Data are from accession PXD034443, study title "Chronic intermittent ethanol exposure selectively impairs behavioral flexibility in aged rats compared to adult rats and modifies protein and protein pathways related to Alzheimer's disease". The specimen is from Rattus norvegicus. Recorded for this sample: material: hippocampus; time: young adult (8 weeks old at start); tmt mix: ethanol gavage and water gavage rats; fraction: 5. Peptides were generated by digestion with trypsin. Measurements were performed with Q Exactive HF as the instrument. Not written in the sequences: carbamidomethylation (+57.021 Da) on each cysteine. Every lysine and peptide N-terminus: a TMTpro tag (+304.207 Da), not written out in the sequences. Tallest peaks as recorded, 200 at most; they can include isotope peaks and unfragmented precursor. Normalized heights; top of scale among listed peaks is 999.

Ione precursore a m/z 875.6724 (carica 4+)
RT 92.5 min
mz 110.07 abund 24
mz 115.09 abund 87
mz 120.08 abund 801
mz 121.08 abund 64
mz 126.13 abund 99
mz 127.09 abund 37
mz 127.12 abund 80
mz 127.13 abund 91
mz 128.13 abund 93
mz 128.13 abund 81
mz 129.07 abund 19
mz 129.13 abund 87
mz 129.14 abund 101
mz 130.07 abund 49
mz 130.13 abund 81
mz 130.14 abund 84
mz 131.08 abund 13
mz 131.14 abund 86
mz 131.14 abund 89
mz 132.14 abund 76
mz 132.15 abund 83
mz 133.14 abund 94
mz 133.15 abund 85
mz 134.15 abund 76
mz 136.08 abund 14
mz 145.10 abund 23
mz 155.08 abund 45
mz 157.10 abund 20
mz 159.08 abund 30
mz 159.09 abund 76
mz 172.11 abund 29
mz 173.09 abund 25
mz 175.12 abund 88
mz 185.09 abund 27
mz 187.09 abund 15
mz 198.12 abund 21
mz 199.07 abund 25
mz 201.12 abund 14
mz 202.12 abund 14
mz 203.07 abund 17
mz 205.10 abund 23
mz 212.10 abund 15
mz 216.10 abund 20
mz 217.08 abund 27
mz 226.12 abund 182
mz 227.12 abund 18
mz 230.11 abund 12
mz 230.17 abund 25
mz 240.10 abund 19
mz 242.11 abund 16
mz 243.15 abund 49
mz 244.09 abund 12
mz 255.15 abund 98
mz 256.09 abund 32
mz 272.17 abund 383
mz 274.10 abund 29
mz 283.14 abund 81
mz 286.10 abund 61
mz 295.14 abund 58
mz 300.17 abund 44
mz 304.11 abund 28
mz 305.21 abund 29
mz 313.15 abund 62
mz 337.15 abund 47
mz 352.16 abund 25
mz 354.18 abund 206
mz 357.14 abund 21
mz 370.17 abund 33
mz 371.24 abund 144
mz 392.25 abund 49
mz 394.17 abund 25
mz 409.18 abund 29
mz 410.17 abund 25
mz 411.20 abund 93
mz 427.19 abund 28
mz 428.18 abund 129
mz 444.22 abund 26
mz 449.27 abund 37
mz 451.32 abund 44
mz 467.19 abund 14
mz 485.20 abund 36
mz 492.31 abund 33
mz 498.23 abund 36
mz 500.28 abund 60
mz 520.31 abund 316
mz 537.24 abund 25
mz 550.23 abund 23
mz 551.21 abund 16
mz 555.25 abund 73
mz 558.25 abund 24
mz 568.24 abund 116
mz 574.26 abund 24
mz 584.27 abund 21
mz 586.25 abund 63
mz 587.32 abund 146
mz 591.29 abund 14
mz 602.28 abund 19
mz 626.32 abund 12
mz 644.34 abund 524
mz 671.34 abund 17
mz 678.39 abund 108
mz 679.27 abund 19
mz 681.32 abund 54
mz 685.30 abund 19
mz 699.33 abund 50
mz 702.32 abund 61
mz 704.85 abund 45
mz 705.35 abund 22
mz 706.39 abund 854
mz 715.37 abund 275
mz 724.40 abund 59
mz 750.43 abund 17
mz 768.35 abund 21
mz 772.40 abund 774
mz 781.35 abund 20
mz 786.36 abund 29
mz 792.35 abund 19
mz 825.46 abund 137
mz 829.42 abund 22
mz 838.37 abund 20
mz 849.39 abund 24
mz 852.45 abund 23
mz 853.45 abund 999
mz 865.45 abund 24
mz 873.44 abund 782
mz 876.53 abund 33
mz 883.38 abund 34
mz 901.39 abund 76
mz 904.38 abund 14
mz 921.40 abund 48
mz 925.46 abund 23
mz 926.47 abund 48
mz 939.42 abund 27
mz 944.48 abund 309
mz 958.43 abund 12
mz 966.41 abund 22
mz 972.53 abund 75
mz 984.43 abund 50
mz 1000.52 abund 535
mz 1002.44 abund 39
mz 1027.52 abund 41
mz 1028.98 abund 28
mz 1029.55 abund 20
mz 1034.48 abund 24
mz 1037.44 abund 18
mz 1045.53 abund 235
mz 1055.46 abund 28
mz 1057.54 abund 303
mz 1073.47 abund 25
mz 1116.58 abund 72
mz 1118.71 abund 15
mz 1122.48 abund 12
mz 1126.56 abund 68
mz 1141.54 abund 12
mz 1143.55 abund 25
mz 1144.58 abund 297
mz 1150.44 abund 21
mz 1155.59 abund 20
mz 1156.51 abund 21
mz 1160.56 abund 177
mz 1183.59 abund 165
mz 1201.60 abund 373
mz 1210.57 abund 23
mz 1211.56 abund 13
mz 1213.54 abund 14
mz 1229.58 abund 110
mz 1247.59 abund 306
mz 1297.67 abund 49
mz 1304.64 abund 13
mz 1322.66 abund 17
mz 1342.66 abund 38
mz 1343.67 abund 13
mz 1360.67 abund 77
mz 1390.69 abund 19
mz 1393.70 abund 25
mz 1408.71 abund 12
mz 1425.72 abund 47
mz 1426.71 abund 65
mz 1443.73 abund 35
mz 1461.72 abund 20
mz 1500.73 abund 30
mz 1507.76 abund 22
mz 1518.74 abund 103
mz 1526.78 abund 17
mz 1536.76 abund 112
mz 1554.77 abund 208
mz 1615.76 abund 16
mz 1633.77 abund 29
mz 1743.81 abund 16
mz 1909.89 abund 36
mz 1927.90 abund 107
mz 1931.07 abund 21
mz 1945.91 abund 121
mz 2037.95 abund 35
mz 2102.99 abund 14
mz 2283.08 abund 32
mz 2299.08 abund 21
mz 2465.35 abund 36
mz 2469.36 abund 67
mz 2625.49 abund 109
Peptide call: SGAWFFGSGPQQPSQDGTLSDTATGAGSEVPR
Estimated confidence: 99%
PTMs: only the fixed ones | Molecular formula: C145[13C]7H228N40[15N]2O53 | Theoretical neutral mass: 3498.6612 Da | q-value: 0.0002 | Order taken from the database: P10-Q11, P13-Q15
Identified fragments: 175.12: y1, 272.17: y2, 371.24: y3, 500.28: y4, 587.32: y5, 644.34: y6, 715.37: y7, 772.40: y8, 873.44: y9, 944.48: y10, 1045.53: y11, 1160.56: y12, 1247.59: y13, 1360.67: y14, 1461.72: y15, 1518.74: y16, 1633.77: y17, 1945.91: y20, 2299.08: y23, 392.25: b1, 449.27: b2, 520.31: b3, 706.39: b4, 853.45: b5, 1000.52: b6, 1057.54: b7, 1144.58: b8, 1201.60: b9, 1426.71: b11, 1554.77: b12, 255.15: y2-17, 626.32: y6-18, 926.47: y10-18, 1027.52: y11-18, 1229.58: y13-18, 1342.66: y14-18, 1500.73: y16-18, 1615.76: y17-18, 1743.81: y18-18, 1927.90: y20-18, 1028.98: y21-17^2, 1141.54: y23-17^2, 1126.56: b8-18, 1183.59: b9-18, 1408.71: b11-18, 1536.76: b12-18, 492.31: a3, 678.39: a4, 825.46: a5, 972.53: a6, 1029.55: a7, 1116.58: a8, 1526.78: a12, 127.09: int GP-28, 129.07: int GA, 131.08: int GT-28, 145.10: int TA-28, 155.08: int GP, 157.10: int PS-28, 159.08: int GT, 173.09: int TA, 185.09: int PS, 198.12: int PQ-28, 199.07: int DT-18, 201.12: int LS, 203.07: int SD, 205.10: int FG, 212.10: int ATG-18, 216.10: int SQ, 217.08: int DT, 226.12: int PQ, 230.11: int ATG, 242.11: int SGP, 244.09: int QD, 256.09: int DGT-18, 274.10: int DGT, 283.14: int GPQ, 286.10: int SDT-18, 295.14: int QPS-18, 304.11: int SDT, 313.15: int QPS, 352.16: int FFG, 354.18: int PQQ, 370.17: int SGPQ, 411.20: int GPQQ, 428.18: int PSQD, 485.20: int PSQDG, 586.25: int PSQDGT, 120.08: immonium F, 159.09: immonium W, 305.21: tag ion, 126.13: reporter ion, 127.12: reporter ion, 127.13: reporter ion, 128.13: reporter ion, 128.13: reporter ion, 129.13: reporter ion, 129.14: reporter ion, 130.13: reporter ion, 130.14: reporter ion, 131.14: reporter ion, 131.14: reporter ion, 132.14: reporter ion, 132.15: reporter ion, 133.14: reporter ion, 133.15: reporter ion, 134.15: reporter ion, 121.08: immonium F isotope, 227.12: int PQ isotope, 1343.67: y14-18 isotope